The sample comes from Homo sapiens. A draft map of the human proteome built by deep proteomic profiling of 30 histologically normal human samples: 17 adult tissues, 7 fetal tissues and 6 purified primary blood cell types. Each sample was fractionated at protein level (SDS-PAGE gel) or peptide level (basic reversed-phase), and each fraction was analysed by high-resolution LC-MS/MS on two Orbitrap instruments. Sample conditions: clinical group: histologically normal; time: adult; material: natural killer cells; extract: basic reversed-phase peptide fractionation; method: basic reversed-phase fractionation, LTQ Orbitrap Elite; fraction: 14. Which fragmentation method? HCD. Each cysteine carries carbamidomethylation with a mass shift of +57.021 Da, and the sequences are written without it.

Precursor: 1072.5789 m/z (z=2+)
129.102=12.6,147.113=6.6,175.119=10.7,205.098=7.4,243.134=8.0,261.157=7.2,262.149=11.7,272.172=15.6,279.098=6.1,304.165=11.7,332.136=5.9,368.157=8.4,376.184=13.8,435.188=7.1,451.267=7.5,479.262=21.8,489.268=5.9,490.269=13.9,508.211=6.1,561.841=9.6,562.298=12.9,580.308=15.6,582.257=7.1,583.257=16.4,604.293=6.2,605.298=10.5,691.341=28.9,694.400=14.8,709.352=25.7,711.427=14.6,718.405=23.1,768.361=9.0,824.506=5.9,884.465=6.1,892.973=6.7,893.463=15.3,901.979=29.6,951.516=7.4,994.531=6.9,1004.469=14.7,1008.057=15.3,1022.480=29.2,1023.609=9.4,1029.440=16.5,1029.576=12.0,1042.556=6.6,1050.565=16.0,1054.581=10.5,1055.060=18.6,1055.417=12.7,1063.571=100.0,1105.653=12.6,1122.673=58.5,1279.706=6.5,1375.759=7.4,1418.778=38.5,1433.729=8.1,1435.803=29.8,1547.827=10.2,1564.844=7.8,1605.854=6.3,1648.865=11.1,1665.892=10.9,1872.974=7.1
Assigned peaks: y1 175.119, b2 243.134, y2 272.172, internal HTE 368.157, a4 451.267, b4 479.262, y10++ 561.841, b5-H2O 562.298, b5 580.308, b6-H2O 691.341, y6-NH3 694.400, b6 709.352, y6 711.427, y13++ 718.405, y7 824.506, y16-H2O++ 892.973, y16-NH3++ 893.463, y16++ 901.979, y17++ 951.516, b9-H2O 1004.469, y18++ 1008.057, b9 1022.480, y9 1023.609, prec-H2O++ 1063.571, y10-NH3 1105.653, y10 1122.673, y13-NH3 1418.778, b13 1433.729, y13 1435.803, y14-NH3 1547.827, y14 1564.844, y15-NH3 1648.865, y15 1665.892, b17 1872.974
Candidate peptides:
  ELVHTEPTDVAQLPSRVPR, probability 0.99
Calculated monoisotopic mass: 2143.1386 Da | Intensity explained: 69% | Source protein: Twinfilin-2 (TWF2, Q6IBS0) | Location: 213-231 | Species: Homo sapiens | Measured neutral mass: 2143.143 Da | Stretches of unproven order: P7-D9, A11-Q12, P14-V17